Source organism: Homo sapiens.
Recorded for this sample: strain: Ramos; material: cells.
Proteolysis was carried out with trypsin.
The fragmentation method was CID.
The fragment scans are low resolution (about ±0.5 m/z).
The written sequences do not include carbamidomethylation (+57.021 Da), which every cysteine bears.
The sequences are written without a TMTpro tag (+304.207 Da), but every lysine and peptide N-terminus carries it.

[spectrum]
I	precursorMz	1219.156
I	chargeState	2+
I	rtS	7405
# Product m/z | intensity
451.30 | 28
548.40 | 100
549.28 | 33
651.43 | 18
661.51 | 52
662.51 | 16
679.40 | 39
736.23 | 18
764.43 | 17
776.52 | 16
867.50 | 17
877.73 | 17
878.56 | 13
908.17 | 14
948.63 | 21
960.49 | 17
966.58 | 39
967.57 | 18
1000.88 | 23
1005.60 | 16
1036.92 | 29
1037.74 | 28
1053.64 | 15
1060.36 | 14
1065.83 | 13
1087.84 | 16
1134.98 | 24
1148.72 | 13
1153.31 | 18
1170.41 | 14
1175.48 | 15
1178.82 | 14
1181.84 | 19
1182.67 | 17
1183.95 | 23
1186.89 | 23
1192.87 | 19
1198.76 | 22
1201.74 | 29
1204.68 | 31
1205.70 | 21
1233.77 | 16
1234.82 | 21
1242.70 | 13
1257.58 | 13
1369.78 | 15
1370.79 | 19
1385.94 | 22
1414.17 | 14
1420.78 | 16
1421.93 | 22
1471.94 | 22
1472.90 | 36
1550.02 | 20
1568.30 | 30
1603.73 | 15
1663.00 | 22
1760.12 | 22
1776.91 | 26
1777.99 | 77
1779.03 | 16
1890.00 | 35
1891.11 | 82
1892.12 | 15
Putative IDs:
#1 MQDTSVSFGYQLDLPK - secure, 99%
Modified residues: only the fixed ones | Elemental formula: C97[13C]14H175N21[15N]4O33S | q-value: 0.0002 | From protein: Mitochondrial import receptor subunit TOM40 homolog (TOMM40, O96008) | Protein positions: 294-309 | Organism: Homo sapiens | Neutral mass: 2436.297 Da
Explained peaks: 548.40 (y2) | 661.51 (y3) | 966.58 (b6) | 679.40 (b3) | 1890.00 (b14) | 549.28 (y2 isotope) | 451.30 (y1) | 1776.91 (b13) | 1471.94 (y10) | 948.63 (b6-H2O) | 651.43 (a3) | 967.57 (b6 isotope) | 867.50 (b5) | 776.52 (y4) | 1420.78 (b10) | 662.51 (y3 isotope) | 1053.64 (b7) | 1257.58 (b9)